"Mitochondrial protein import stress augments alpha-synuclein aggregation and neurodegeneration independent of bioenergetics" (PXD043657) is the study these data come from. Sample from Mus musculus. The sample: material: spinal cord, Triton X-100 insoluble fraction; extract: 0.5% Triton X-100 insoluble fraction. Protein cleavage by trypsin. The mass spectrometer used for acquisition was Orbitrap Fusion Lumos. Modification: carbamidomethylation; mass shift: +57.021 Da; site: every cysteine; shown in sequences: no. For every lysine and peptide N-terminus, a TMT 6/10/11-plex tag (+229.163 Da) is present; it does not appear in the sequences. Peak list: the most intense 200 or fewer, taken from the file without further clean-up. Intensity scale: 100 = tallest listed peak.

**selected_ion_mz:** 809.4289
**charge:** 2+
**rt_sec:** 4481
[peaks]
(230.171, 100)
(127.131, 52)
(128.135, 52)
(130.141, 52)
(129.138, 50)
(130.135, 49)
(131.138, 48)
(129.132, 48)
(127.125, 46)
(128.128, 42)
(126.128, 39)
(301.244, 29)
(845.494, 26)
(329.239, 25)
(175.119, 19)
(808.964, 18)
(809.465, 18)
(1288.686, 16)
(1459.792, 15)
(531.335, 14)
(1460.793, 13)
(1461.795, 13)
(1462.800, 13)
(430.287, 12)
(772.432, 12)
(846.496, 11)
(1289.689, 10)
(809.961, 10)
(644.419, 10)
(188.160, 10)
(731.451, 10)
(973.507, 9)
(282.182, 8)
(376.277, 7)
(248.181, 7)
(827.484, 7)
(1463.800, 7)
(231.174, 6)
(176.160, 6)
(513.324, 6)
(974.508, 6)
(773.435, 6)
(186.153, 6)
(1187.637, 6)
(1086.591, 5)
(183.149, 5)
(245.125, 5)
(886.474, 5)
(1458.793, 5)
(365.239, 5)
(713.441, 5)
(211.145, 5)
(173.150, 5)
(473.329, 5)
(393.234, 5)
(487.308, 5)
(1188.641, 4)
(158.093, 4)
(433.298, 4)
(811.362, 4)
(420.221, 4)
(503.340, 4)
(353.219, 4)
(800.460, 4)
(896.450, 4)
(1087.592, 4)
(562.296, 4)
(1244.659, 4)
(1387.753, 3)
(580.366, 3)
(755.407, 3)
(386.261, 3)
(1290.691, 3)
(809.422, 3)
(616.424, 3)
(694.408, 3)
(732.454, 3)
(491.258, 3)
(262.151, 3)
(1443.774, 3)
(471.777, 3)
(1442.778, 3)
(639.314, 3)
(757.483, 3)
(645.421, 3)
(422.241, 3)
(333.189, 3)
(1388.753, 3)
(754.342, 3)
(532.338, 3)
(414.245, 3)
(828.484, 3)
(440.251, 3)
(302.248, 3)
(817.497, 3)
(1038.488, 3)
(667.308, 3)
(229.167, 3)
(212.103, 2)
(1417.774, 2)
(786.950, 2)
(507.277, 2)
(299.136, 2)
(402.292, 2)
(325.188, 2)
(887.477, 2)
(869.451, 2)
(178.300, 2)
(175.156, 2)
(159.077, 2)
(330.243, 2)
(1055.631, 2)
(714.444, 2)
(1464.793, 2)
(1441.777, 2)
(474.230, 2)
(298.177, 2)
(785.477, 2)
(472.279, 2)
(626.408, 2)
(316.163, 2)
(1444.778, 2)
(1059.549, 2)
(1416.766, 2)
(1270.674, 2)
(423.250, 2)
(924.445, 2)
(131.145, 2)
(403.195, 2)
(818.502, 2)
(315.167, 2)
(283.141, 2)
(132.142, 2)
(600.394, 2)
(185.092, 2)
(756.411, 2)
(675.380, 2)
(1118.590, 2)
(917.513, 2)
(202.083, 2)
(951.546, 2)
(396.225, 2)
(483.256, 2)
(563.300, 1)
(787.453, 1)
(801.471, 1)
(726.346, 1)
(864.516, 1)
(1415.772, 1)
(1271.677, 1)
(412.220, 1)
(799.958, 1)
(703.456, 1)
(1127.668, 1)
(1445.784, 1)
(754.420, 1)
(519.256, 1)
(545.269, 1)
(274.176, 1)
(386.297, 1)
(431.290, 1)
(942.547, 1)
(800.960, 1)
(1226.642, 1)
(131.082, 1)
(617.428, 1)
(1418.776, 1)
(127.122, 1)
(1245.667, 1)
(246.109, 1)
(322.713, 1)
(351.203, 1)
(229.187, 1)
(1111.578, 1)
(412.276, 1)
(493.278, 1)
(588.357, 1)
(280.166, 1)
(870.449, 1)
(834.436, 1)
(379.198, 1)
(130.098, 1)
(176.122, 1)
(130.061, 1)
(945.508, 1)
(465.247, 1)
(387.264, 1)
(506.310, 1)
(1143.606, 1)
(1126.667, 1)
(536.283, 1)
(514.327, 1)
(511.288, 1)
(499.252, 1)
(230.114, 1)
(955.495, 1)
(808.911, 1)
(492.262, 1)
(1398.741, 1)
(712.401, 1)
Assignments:
y1+ +K 376.277
y2+ +G 433.298
y3+ +F 580.366
y4+ +N 694.408
y6+ +GL 864.516
y7+ +S 951.546
y8+ +C 1111.578
b1+ +Y 393.234
b2+ +N 507.277
b3+ +C 667.308
b4+ +S 754.342
b5+ +G 811.362
b6+ +L 924.445
b7+ +N 1038.488
a1+ 365.239
a3+ 639.314
a4+ 726.346
a6+ 896.450
prec++ 809.422
intact tag 230.171
reporter ion 126.128
reporter ion 127.122
reporter ion 127.125
reporter ion 127.131
reporter ion 128.128
reporter ion 128.135
reporter ion 129.132
reporter ion 129.138
reporter ion 130.135
reporter ion 130.141
reporter ion 131.138
reporter ion 131.145
reporter ion M+1 132.142
intact tag M+1 231.174
Potential peptides:
- YNCSGLNFGK	fairly high, 90%
PTMs: only the fixed ones | Molecular formula: C66[13C]8H114N16[15N]2O20S | Calculated mass: 1616.8387 Da | Precursor error: +2.8 ppm | Matched intensity: 49% | Bond coverage: 9 of 9 | Protein: Thioredoxin-related transmembrane protein 2 (Tmx2, Q9D710) | Stretches of unproven order: none
Looks chimeric with: VTTLSNPLAASASR, charge 2, m/z 808.96; its peaks: y1+ 175.119, y2+ 262.151, y3+ 333.189, y4+ 420.221, b2+ 430.287, y5+ 491.258, b3+ 531.335, y6+ 562.296, b4+ 644.419, y7+ 675.380, b5+ 731.451, y8+ 772.432, b6+ 845.494, y9+ 886.474, b7+ 942.547, y10+ 973.507, b8+ 1055.631, y11+ 1086.591, b9+ 1126.667, y12+ 1187.637, y13+ 1288.686